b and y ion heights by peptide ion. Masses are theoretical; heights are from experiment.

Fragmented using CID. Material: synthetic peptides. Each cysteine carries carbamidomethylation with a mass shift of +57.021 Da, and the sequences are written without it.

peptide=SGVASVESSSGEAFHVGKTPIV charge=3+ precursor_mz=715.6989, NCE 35
231.170, 1 y2
244.129, 4 b3
315.166, 5 b4
328.223, 5 y3
357.231, 2 y7++
402.198, 4 b5
429.271, 2 y4
499.295, 1 y9++
501.267, 7 b6
534.814, 7 y10++
557.366, 3 y5
599.335, 7 y11++
614.387, 7 y6
627.846, 14 y12++
630.309, 12 b7
671.362, 33 y13++
717.341, 1 b8
758.394, 29 y15++
766.355, 3 b16++
804.373, 4 b9
822.915, 100 y16++
850.515, 4 y8
858.913, 3 b18++
872.449, 46 y17++
891.405, 4 b10
909.437, 3 b19++
915.965, 67 y18++
948.427, 1 b11
951.484, 52 y19++
957.963, 12 b20++
997.583, 1 y9
1014.505, 8 b21++
1029.529, 1 y21++
1068.620, 1 y10
1077.469, 2 b12
1148.507, 1 b13
1197.663, 1 y11
1254.684, 1 y12
1295.575, 1 b14

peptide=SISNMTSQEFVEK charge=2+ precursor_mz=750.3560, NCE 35
276.155, 9 y2
288.155, 3 b3
375.224, 15 y3
390.200, 1 y6++
402.198, 4 b4
433.716, 1 y7++
484.240, 1 y8++
522.292, 24 y4
533.239, 21 b5
549.760, 4 y9++
606.782, 5 y10++
634.286, 7 b6
650.298, 71 y11++
651.335, 26 y5
706.840, 2 y12++
721.319, 3 b7
779.393, 22 y6
849.377, 6 b8
866.425, 54 y7
967.473, 100 y8
978.420, 10 b9
1098.514, 23 y9
1125.488, 10 b10
1212.557, 13 y10
1224.557, 14 b11
1299.589, 34 y11
1353.599, 9 b12
1412.673, 1 y12

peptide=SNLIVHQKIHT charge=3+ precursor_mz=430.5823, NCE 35
129.066, 1 y2++
202.082, 18 b2
249.655, 1 y4++
257.124, 1 y2
313.685, 3 y5++
315.166, 10 b3
332.692, 1 b6++
370.208, 1 y3
382.214, 10 y6++
431.748, 4 y7++
460.769, 1 b8++
488.290, 33 y8++
498.303, 1 y4
517.311, 1 b9++
527.319, 1 b5
544.832, 100 y9++
585.841, 7 b10++
601.854, 7 y10++
626.362, 4 y5
664.378, 1 b6
763.421, 1 y6
862.489, 1 y7

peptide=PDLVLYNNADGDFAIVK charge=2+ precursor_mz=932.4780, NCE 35
326.171, 19 b3
359.265, 5 y3
425.239, 18 b4
430.302, 6 y4
468.245, 1 y9++
525.267, 1 y10++
538.324, 23 b5
577.371, 17 y5
582.288, 1 y11++
692.398, 4 y6
701.387, 27 b6
720.362, 2 y13++
749.419, 29 y7
815.430, 12 b7
826.438, 6 y15++
864.446, 29 y8
883.952, 4 y16++
935.483, 1 y9
1000.510, 7 b9
1049.526, 31 y10
1115.537, 18 b10
1163.569, 70 y11
1172.558, 2 b11
1287.585, 15 b12
1326.632, 100 y12
1434.654, 4 b13
1439.717, 67 y13
1505.691, 10 b14
1538.785, 9 y14
1618.775, 16 b15
1651.869, 1 y15
1717.843, 10 b16
1766.896, 1 y16

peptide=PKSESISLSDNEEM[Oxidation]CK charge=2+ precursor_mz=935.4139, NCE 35
307.143, 5 y2
313.187, 2 b3
421.735, 1 b8++
442.230, 9 b4
454.179, 9 y3
465.251, 1 b9++
514.687, 2 y8++
529.262, 6 b5
571.229, 2 y9++
579.786, 3 b11++
583.221, 13 y4
614.745, 7 y10++
642.346, 56 b6
644.307, 4 b12++
671.287, 1 y11++
708.828, 2 b13++
712.264, 12 y5
729.378, 21 b7
779.324, 3 y13++
782.346, 1 b14++
822.840, 2 y14++
826.307, 62 y6
842.462, 69 b8
862.361, 7 b15++
886.888, 16 y15++
929.494, 4 b9
941.334, 2 y7
1028.366, 92 y8
1044.521, 43 b10
1141.450, 26 y9
1158.564, 6 b11
1228.482, 100 y10
1287.606, 14 b12
1341.566, 19 y11
1416.649, 18 b13
1428.598, 25 y12
1557.641, 8 y13
1563.684, 11 b14
1644.673, 35 y14
1723.715, 1 b15

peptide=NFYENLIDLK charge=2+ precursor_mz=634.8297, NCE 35
260.197, 7 y2
262.119, 20 b2
358.221, 1 y6++
375.224, 22 y3
425.182, 19 b3
488.308, 12 y4
504.274, 2 y8++
554.225, 6 b4
577.808, 8 y9++
601.392, 4 y5
668.267, 1 b5
715.435, 14 y6
781.352, 7 b6
844.477, 35 y7
894.436, 10 b7
1007.541, 100 y8
1009.463, 8 b8
1122.547, 4 b9
1154.609, 1 y9

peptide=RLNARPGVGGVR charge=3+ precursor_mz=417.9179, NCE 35
166.108, 1 y3++
175.119, 31 y1
228.140, 1 b4++
244.153, 1 y5++
270.192, 7 b2
274.187, 1 y2
306.190, 79 b5++
321.190, 34 y7++
331.209, 5 y3
354.717, 1 b6++
383.228, 5 b7++
384.235, 23 b3
388.230, 59 y4
432.762, 5 b8++
434.759, 6 y9++
455.272, 27 b4
461.272, 9 b9++
487.299, 15 y5
489.783, 73 b10++
491.781, 48 y10++
539.317, 60 b11++
544.320, 25 y6
548.323, 82 y11++
611.374, 3 b5
641.373, 100 y7
708.426, 1 b6
765.448, 1 b7
868.511, 1 y9
921.538, 1 b9
978.559, 1 b10

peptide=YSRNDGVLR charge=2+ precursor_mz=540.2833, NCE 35
175.119, 13 y1
251.103, 1 b2
288.203, 3 y2
318.640, 1 b5++
337.185, 1 y6++
347.151, 1 b6++
387.271, 1 y3
396.685, 1 b7++
407.204, 8 b3
415.236, 4 y7++
444.293, 100 y4
458.752, 5 y8++
521.247, 3 b4
559.320, 6 y5
636.274, 92 b5
673.363, 15 y6
693.295, 2 b6
792.363, 17 b7
829.464, 1 y7
905.448, 31 b8
916.496, 1 y8

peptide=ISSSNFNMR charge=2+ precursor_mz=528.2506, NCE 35
175.119, 8 y1
201.123, 21 b2
284.139, 10 y4++
288.155, 2 b3
306.159, 7 y2
341.160, 3 y5++
375.187, 2 b4
384.677, 1 y6++
420.202, 27 y3
428.193, 19 y7++
471.709, 13 y8++
489.230, 7 b5
567.271, 21 y4
636.299, 4 b6
681.314, 21 y5
750.342, 3 b7
768.346, 17 y6
855.378, 100 y7
881.382, 5 b8
942.410, 25 y8

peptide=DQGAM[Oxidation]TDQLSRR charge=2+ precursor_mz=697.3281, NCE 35
244.093, 1 b2
301.114, 1 b3
331.220, 1 y2
372.151, 1 b4
387.714, 1 y6++
418.252, 1 y3
438.238, 1 y7++
511.756, 1 y8++
519.187, 1 b5
531.336, 1 y4
547.275, 1 y9++
575.785, 3 y10++
610.272, 1 b11++
620.234, 2 b6
639.815, 100 y11++
659.395, 30 y5
735.261, 9 b7
774.422, 1 y6
863.320, 1 b8
875.469, 1 y7
976.404, 1 b9
1022.505, 1 y8
1063.436, 1 b10
1093.542, 1 y9
1219.537, 2 b11

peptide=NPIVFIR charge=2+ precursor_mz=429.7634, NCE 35
175.119, 21 y1
212.103, 21 b2
267.674, 2 y4++
288.203, 20 y2
324.216, 18 y5++
325.187, 52 b3
372.742, 88 y6++
424.255, 10 b4
435.271, 64 y3
534.340, 100 y4
571.324, 4 b5
647.424, 35 y5
684.408, 3 b6
744.477, 2 y6

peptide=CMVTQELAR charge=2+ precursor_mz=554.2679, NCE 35
175.119, 5 y1
246.156, 4 y2
292.078, 14 b2
308.674, 1 y5++
359.198, 6 y6++
359.240, 6 y3
391.147, 20 b3
474.253, 4 y8++
488.283, 11 y4
492.194, 4 b4
616.341, 13 y5
620.253, 4 b5
717.389, 40 y6
749.296, 3 b6
816.457, 100 y7
862.380, 3 b7
933.417, 3 b8
947.498, 1 y8

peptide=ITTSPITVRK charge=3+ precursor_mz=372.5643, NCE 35
147.113, 1 y1
152.111, 1 y2++
201.645, 1 y3++
215.139, 17 b2
252.169, 1 y4++
303.214, 1 y2
308.711, 1 y5++
316.187, 1 b3
357.237, 10 y6++
400.753, 4 y7++
402.282, 1 y3
403.219, 1 b4
451.277, 100 y8++
485.290, 1 b9++
500.271, 1 b5
501.801, 66 y9++
613.356, 1 b6
616.414, 1 y5
713.467, 1 y6
714.403, 1 b7
800.499, 1 y7